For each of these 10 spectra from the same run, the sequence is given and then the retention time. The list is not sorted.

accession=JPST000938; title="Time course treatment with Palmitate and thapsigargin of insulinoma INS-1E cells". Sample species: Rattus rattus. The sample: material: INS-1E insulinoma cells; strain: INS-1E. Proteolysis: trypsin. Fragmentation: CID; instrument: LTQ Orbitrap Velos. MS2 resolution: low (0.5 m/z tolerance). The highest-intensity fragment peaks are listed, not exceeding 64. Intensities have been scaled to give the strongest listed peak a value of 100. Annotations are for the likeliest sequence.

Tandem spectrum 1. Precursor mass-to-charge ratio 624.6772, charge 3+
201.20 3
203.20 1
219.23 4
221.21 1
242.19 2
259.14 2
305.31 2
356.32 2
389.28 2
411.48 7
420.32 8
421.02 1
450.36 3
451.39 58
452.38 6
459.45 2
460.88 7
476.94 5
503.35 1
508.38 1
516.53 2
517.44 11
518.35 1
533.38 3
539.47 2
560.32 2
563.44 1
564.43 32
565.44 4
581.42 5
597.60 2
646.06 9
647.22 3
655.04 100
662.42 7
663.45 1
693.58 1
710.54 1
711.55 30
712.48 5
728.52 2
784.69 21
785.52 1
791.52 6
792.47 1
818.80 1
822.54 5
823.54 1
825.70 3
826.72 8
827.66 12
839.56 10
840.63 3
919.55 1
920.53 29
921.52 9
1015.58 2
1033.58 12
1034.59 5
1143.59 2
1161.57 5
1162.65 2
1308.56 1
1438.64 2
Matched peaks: 451.39: y1 +K(itraq8), 564.43: y2 +L, 356.32: y3++ +M(ox), 839.56: y4 +Q, 476.94: y5++ +I, 420.32: b1 +(itraq8)-D, 533.38: b2 +L, 662.42: b3 +E, 791.52: b4 +E, 920.53: b5 +E, 460.88: b5++, 1033.58: b6 +I, 517.44: b6++, 1161.57: b7 +Q, 581.42: b7++, 655.04: b8++ +M(ox), 822.54: y4-NH3, 646.06: b8-H2O++, 711.55: y3 or b9++, 452.38: y1 isotope, 565.44: y2 isotope, 663.45: b3 isotope, 792.47: b4 isotope, 823.54: y4-NH3 isotope, 840.63: y4 isotope, 921.52: b5 isotope, 1034.59: b6 isotope, 1162.65: b7 isotope
Top hit: (itraq8)-DLEEEIQM(ox)LK(itraq8) - 0.99
Recorded at 70.3 min

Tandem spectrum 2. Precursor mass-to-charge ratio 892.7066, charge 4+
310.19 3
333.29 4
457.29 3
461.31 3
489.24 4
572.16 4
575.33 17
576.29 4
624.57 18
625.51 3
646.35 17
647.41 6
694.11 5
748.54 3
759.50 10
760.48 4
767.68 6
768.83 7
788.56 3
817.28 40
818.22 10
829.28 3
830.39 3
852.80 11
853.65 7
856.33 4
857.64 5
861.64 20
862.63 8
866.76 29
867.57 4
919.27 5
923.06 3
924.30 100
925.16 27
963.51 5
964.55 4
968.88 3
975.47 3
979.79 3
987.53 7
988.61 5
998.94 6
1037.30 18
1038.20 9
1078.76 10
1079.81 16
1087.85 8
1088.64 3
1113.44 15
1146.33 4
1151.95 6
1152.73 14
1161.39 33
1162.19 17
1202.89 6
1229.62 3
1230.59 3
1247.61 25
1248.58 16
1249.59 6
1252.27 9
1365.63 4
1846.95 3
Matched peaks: 333.29: y3 +TGR, 461.31: y4 +Q, 575.33: y5 +N, 646.35: y6 +A, 759.50: y7 +I, 987.53: y9 +LD, 1247.61: y11 +PY, 624.57: y11++, 748.54: y13++ +TM(ox), 861.64: y15++ +PE, 694.11: b10++, 767.68: b11++ +M(ox), 817.28: b12++ +V, 866.76: b13++ +V, 1846.95: b14 +D, 924.30: b14++, 1037.30: b16++ +PE, 1087.85: b17++ +T, 1161.39: b18++ +M(ox), 1229.62: y11-H2O, 1230.59: y11-NH3, 457.29: b2-H2O, 963.51: b15-H2O++, 1078.76: b17-H2O++, 852.80: y15-H2O++ or y15-NH3++, 647.41: y6 isotope, 760.48: y7 isotope, 988.61: y9 isotope, 1248.58: y11 isotope
Top hit: (itraq8)-GLEILAERAEM(ox)VVDPETM(ox)PYLDIANQTGR - 0.99
Recorded at 86.5 min

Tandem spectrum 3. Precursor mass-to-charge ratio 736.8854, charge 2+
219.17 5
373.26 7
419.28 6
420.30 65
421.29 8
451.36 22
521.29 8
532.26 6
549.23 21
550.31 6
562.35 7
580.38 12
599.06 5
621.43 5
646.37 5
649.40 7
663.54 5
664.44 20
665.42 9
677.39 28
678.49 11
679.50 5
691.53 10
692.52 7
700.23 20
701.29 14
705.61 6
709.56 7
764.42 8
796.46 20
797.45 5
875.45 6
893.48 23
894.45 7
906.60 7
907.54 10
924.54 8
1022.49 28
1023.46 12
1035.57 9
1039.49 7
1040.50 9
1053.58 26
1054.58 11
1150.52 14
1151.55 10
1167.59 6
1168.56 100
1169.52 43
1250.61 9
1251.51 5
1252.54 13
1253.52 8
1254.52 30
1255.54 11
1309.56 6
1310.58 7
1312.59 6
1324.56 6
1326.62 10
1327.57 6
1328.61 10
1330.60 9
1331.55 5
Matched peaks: 451.36: y1 +K(itraq8), 580.38: y2 +E, 709.56: y3 +E, 796.46: y4 +S, 924.54: y5 +Q, 1053.58: y6 +E, 420.30: b1 +(itraq8)-D, 549.23: b2 +E, 677.39: b3 +Q, 764.42: b4 +S, 893.48: b5 +E, 1022.49: b6 +E, 562.35: y2-H2O, 691.53: y3-H2O, 906.60: y5-H2O, 907.54: y5-NH3, 1035.57: y6-H2O, 532.26: b2-NH3, 875.45: b5-H2O, 521.29: a2, 649.40: a3, 421.29: b1 isotope, 550.31: b2 isotope, 678.49: b3 isotope, 797.45: y4 isotope, 894.45: b5 isotope, 1023.46: b6 isotope, 1054.58: y6 isotope
Top hit: (itraq8)-DEQSEEK(itraq8) - 0.99
Recorded at 10.7 min

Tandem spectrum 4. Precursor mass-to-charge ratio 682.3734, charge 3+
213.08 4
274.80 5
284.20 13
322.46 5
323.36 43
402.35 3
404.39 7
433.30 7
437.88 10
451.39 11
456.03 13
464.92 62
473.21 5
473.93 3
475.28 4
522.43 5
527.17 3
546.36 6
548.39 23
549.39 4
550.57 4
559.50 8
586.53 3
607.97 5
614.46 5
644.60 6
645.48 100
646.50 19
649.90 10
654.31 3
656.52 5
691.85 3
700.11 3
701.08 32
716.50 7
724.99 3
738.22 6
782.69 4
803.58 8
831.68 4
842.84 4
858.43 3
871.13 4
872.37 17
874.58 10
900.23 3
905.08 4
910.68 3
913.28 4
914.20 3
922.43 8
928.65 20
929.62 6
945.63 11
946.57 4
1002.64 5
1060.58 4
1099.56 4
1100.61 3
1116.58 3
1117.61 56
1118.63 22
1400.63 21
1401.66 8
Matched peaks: 451.39: y1 +K(itraq8), 548.39: y2 +P, 274.80: y2++, 645.48: y3 +P, 323.36: y3++, 716.50: y4 +A, 831.68: y5 +D, 928.65: y6 +P, 464.92: y6++, 522.43: y7++ +D, 586.53: y9++ +AG, 433.30: b1 +(itraq8)-Q, 546.36: b2 +L, 803.58: b4 +QE, 874.58: b5 +A, 437.88: b5++, 945.63: b6 +A, 1002.64: b7 +G, 1117.61: b8 +D, 559.50: b8++, 607.97: b9++ +P, 1400.63: b11 +DA, 701.08: b11++, 910.68: y6-H2O, 691.85: b11-H2O++, 549.39: y2 isotope, 929.62: y6 isotope, 946.57: b6 isotope, 1118.63: b8 isotope, 1401.66: b11 isotope
Top hit: (itraq8)-QLQEAAGDPDAPPK(itraq8) - 0.99
Recorded at 41.5 min

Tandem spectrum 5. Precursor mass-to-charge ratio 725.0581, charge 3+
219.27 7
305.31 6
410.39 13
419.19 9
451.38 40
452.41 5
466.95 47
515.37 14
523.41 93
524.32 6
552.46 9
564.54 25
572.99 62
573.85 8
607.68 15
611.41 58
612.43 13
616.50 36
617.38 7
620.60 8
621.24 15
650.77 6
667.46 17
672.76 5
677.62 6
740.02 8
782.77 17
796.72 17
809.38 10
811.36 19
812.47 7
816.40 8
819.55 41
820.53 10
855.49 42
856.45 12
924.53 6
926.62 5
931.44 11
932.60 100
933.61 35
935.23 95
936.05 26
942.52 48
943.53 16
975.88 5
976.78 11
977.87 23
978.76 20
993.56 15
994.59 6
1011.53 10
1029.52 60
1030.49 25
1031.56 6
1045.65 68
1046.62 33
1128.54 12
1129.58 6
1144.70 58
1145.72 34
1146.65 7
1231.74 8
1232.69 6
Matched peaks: 451.38: y1 +K(itraq8), 611.41: y2 +C(cam), 855.49: y4 +ED, 942.52: y5 +S, 1029.52: y6 +S, 515.37: y6++, 1128.54: y7 +V, 621.24: y8++ +L, 819.55: b5, 410.39: b5++, 932.60: b6 +L, 466.95: b6++, 1045.65: b7 +L, 523.41: b7++, 1144.70: b8 +V, 572.99: b8++, 1231.74: b9 +S, 616.50: b9++, 924.53: y5-H2O, 1011.53: y6-H2O, 607.68: b9-H2O++, 452.41: y1 isotope, 612.43: y2 isotope, 820.53: b5 isotope, 856.45: y4 isotope, 933.61: b6 isotope, 943.53: y5 isotope, 1030.49: y6 isotope, 1046.62: b7 isotope, 1129.58: y7 isotope, 1145.72: b8 isotope, 1232.69: b9 isotope
Top hit: (itraq8)-TGQDLLLVSSEDC(cam)K(itraq8) - 0.99
Recorded at 60.1 min

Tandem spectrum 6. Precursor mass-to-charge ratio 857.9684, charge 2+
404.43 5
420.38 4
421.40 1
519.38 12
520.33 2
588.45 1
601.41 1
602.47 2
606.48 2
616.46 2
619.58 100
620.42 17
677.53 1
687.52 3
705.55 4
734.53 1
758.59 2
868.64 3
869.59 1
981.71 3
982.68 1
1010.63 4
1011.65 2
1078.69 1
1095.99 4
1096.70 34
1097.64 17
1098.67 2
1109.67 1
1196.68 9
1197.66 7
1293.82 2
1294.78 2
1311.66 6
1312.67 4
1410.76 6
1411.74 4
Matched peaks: 619.58: y5, 1010.63: y8 +YLD, 1196.68: y10 +SV, 1311.66: y11 +D, 404.43: b1 +(itraq8)-V, 519.38: b2 +D, 606.48: b3 +S, 705.55: b4 +V, 868.64: b5 +Y, 981.71: b6 +L, 1096.70: b7 +D, 602.47: y5-NH3, 1293.82: y11-H2O, 588.45: b3-H2O, 687.52: b4-H2O, 1078.69: b7-H2O, 520.33: b2 isotope, 620.42: y5 isotope, 869.59: b5 isotope, 982.68: b6 isotope, 1011.65: y8 isotope, 1097.64: b7 isotope, 1197.66: y10 isotope, 1312.67: y11 isotope
Top hit: (itraq8)-VDSVYLDPLAYR - 0.99
Recorded at 74.4 min

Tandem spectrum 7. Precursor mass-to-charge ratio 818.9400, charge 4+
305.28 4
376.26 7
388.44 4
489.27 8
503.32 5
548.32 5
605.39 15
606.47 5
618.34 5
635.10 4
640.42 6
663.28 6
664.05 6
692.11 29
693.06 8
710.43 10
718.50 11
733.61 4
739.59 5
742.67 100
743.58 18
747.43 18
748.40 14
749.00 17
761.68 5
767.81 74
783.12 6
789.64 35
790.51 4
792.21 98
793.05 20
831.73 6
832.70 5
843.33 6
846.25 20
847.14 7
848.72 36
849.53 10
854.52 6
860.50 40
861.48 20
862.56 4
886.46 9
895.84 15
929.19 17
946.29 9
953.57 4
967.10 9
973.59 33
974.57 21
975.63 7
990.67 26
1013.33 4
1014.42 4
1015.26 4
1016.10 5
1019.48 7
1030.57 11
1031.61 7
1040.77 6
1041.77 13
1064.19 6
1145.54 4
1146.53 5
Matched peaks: 503.32: y5, 640.42: y6 +H, 739.59: y7 +V, 854.52: y8 +D, 953.57: y9 +V, 692.11: y14++, 742.67: y15++ +T, 792.21: y16++ +V, 848.72: y17++ +L, 710.43: y18+++ +K(itraq8), 767.81: y20+++ +GD, 929.19: y24+++, 376.26: b3 +(ac)-SVF, 489.27: b4 +L, 618.34: b5 +E, 747.43: b6 +E, 860.50: b7 +L, 973.59: b8 +L, 1030.57: b9 +G, 1145.54: b10 +D, 789.64: b11++ +K(itraq8), 846.25: b12++ +L, 895.84: b13++ +V, 946.29: b14++ +T, 861.48: b7 isotope
Top hit: (ac)-SVFLEELLGDK(itraq8)LVTGGGEEVDVHSLGAR - 0.99
Recorded at 91.6 min

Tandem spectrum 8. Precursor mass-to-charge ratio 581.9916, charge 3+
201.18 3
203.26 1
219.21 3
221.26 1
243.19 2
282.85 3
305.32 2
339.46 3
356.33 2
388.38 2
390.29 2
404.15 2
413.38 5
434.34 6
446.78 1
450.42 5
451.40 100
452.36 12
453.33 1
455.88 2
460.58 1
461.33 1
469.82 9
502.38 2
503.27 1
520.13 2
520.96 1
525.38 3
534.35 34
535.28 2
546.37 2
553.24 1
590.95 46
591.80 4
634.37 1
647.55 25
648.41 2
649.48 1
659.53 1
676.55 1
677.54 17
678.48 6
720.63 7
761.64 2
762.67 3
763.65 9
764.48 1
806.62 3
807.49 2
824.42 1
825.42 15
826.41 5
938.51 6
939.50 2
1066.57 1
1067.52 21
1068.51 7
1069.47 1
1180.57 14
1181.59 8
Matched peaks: 451.40: y1 +K(itraq8), 282.85: y2++ +L, 677.54: y3 +L, 339.46: y3++, 806.62: y4 +E, 434.34: b1 +(itraq8)-E, 825.42: b4 +EDM(ox), 413.38: b4++, 938.51: b5 +L, 469.82: b5++, 1067.52: b6 +E, 1180.57: b7 +L, 590.95: b7++, 647.55: b8++ +L, 452.36: y1 isotope, 826.41: b4 isotope, 939.50: b5 isotope, 1068.51: b6 isotope
Top hit: (itraq8)-EEDM(ox)LELLK(itraq8) - 0.99
Recorded at 60.6 min

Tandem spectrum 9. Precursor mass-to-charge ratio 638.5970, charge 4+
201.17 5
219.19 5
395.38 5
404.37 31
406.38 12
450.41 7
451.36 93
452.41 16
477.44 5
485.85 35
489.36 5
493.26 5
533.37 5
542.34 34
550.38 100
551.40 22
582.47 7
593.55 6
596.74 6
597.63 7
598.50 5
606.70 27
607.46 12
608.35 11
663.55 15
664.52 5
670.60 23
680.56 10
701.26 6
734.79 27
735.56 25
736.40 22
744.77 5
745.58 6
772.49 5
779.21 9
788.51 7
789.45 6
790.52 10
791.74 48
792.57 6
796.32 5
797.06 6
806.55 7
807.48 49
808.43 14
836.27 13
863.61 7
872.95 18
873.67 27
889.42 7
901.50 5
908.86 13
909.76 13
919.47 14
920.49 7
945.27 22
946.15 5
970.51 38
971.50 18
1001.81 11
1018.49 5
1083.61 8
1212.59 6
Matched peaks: 451.36: y1 +K(itraq8), 550.38: y2 +V, 663.55: y3 +I, 863.61: y5 +EA, 670.60: y9++, 791.74: y11++ +IE, 872.95: y12++ +Y, 908.86: y13++ +A, 406.38: b1 +(itraq8)-T, 493.26: b2 +S, 807.48: b5 +DQA, 404.37: b5++, 970.51: b6 +Y, 485.85: b6++, 1083.61: b7 +I, 542.34: b7++, 1212.59: b8 +E, 606.70: b8++, 680.56: b9++ +F, 788.51: b11++ +ES, 909.76: b13++ +IE, 945.27: b14++ +A, 1001.81: b15++ +I, 533.37: y2-NH3, 790.52: b5-NH3, 452.41: y1 isotope, 551.40: y2 isotope, 664.52: y3 isotope, 808.43: b5 isotope, 971.50: b6 isotope
Top hit: (itraq8)-TSDQAYIEFESIEAIVK(itraq8) - 0.99
Recorded at 82.2 min

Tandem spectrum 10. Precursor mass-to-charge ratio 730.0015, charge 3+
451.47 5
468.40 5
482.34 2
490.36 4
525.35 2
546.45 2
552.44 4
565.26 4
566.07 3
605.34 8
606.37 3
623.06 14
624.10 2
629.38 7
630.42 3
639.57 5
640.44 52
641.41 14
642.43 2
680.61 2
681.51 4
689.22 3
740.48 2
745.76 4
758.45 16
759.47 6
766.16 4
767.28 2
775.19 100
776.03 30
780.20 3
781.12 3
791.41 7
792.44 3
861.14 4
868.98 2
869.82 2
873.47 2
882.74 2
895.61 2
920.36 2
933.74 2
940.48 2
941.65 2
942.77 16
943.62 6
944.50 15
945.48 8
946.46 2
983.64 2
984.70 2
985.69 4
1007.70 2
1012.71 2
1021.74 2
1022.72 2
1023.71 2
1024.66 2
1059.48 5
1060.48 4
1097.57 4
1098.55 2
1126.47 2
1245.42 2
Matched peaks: 629.38: y5, 758.45: y6 +E, 944.50: y8 +AD, 1059.48: y9 +D, 775.19: y13++, 861.14: y15++ +GD, 468.40: b1 +(itraq8)-Y, 525.35: b2 +G, 640.44: b3 +D, 623.06: b8++, 740.48: y6-H2O, 630.42: y5 isotope, 641.41: b3 isotope, 945.48: y8 isotope, 1060.48: y9 isotope
Top hit: (itraq8)-YGDFRADDADEFGYSR - 0.99
Recorded at 58.0 min